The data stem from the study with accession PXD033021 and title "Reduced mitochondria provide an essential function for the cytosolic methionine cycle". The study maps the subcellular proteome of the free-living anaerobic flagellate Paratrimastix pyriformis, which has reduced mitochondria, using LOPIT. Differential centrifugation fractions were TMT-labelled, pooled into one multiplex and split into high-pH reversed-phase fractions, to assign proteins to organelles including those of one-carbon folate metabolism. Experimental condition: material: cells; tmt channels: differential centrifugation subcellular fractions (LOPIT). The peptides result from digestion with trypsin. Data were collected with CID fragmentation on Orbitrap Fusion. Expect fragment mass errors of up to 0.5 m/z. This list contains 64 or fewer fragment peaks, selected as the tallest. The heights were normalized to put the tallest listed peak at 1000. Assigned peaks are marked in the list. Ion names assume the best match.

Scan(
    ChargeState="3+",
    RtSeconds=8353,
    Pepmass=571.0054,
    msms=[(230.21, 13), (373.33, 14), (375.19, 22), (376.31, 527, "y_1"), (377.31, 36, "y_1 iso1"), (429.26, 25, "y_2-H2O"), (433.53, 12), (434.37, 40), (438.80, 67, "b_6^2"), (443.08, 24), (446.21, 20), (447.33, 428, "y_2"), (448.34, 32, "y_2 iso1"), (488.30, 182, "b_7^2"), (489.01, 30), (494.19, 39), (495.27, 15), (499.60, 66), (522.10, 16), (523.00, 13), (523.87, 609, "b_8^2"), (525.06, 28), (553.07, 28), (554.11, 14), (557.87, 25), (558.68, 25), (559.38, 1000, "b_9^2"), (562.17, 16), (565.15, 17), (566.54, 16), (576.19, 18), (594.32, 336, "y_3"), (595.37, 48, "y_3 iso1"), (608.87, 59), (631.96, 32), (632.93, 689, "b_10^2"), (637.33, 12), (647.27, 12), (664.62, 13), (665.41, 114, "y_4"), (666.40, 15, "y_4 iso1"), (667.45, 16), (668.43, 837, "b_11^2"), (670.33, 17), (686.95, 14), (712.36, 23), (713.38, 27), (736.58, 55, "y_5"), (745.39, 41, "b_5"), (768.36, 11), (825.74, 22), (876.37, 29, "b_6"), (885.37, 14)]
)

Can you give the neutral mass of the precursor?
1709.994 Da [(m/z − 1.00728) × 3].

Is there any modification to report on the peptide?
Yes, a TMT 6/10/11-plex tag on the N-terminus and a TMT 6/10/11-plex tag on K12.

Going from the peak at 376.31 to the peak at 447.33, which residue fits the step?
They sit 71.02 apart, and that matches alanine (A) (residue mass 71.04).

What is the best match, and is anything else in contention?
(+229.16)-ALPAYMVAAFAK(+229.16) (confident)

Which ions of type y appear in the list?
y1, y2, y3, y4 and y5.

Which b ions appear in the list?
b5, b6, b7, b8, b9, b10 and b11.